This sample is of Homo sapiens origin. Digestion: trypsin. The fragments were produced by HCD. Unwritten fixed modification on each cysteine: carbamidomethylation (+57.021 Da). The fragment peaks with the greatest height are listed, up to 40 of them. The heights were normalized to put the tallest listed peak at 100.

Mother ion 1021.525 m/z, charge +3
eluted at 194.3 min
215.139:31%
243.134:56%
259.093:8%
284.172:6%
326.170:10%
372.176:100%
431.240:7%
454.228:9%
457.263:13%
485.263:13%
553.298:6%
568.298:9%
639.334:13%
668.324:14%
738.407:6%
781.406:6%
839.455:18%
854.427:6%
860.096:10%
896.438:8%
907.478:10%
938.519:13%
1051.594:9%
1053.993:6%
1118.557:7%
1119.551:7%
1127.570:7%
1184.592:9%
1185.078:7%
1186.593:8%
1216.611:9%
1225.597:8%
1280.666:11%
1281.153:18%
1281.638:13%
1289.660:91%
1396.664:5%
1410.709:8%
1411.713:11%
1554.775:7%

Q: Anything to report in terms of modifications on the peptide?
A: No modifications to list.

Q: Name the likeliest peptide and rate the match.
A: IEEIPLDQVDIDKENEMLVTVAHFHK (0.99)

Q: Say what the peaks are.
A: 215.139 = a2, 243.134 = b2, 259.093 = internal EE, 284.172 = y2, 326.170 = internal PLD, 372.176 = b3, 431.240 = y3, 454.228 = internal PLDQ, 457.263 = a4, 485.263 = b4, 553.298 = internal PLDQV, 568.298 = y4, 639.334 = y5, 668.324 = internal PLDQVD, 738.407 = y6, 839.455 = y7, 938.519 = y8, 1051.594 = y9, 1118.557 = y19-NH3++, 1184.592 = y20++, 1281.153 = y22-NH3++, 1289.660 = y22++, 1410.709 = y24++, 1554.775 = y13

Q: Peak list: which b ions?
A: b2, b3 and b4.

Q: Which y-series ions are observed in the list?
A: y2, y3, y4, y5, y6, y7, y8, y9, y13, y20, y22 and y24.

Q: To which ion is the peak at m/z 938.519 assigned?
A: m/z 938.519 corresponds to y8, i.e. the last 8 residues (VTVAHFHK), charge 1+.